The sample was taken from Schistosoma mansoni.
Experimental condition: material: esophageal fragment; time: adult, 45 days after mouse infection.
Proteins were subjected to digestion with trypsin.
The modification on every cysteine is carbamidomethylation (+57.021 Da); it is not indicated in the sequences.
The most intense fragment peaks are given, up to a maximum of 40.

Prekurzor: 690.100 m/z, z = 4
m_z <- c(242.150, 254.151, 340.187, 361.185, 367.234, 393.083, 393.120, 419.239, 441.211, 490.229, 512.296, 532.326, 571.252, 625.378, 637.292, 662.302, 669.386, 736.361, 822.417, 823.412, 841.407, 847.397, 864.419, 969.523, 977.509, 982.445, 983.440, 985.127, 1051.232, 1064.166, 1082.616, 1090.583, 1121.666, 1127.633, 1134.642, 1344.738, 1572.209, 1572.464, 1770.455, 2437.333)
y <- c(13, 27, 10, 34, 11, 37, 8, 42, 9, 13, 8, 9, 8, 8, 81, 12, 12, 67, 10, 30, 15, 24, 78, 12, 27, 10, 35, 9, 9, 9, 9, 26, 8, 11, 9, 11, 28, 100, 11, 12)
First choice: QTCESWSLQELANKLNSVHIPFR
Assignment confidence: uncertain
Peaks accounted for: {"419.239": "y3", "532.326": "y4", "669.386": "y5", "969.523": "y8", "1082.616": "y9"}